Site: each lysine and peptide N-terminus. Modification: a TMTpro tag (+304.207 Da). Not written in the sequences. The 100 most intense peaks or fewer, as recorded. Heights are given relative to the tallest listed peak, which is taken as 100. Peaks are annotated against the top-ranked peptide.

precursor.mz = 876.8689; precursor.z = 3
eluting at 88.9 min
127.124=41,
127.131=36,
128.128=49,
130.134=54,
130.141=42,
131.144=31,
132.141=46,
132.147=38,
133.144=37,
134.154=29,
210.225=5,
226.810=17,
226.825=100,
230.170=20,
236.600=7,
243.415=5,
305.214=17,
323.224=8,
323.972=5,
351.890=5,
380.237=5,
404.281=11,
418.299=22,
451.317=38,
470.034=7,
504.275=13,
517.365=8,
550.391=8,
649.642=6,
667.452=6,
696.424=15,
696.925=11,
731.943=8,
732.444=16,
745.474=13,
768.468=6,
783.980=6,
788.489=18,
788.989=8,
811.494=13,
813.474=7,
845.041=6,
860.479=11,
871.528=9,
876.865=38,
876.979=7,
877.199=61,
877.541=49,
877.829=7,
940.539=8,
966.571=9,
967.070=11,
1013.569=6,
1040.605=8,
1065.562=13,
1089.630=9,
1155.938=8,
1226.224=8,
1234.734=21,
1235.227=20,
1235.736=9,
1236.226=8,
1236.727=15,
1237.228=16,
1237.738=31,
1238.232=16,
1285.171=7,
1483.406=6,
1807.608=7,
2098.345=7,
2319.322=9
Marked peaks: y1 +K 451.317, y2 +V 550.391, y4 +NF 811.494, y5 +E 940.539, y8 +ALL 1237.738, b1 +L 418.299, b8++ 696.424, b9++ +A 731.943, b10++ +L 788.489, b11++ +L 845.041, b13++ +EN 966.571, b15++ +FV 1089.630, precursor+++ 876.865, intact tag 305.214, reporter 127.124, reporter 127.131, reporter 128.128, reporter 130.134, reporter 130.141, reporter 131.144, reporter 132.141, reporter 132.147, reporter 133.144, reporter 134.154, b8++ 13C 696.925, b10++ 13C 788.989, precursor+++ 13C 877.199, precursor+++ 13C2 877.541, b13++ 13C 967.070
Ranked matches:
1. LAAGNLKDALLENFVK, 0.99
Modified residues: only the fixed ones
Formula: C102[13C]21H205N23[15N]6O32
Mass error: +0.6 ppm
Explained intensity: 61%
Bonds covered: 9 of 15
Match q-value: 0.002
Protein: Uncharacterized protein (Bd3604, Q6MHE5)
Organism: Bdellovibrio bacteriovorus
Precursor neutral mass: 2627.585 Da

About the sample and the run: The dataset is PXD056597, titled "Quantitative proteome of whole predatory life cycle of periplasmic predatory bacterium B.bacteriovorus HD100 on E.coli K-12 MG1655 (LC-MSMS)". Sample organism: Bdellovibrio bacteriovorus HD100. Sample details: strain: HD100 and K-12 MG1655; material: cell pellet; genotype: wild type; medium: Ca/HEPES buffer. enzyme=trypsin. What were the spectra measured on? Orbitrap Fusion Lumos.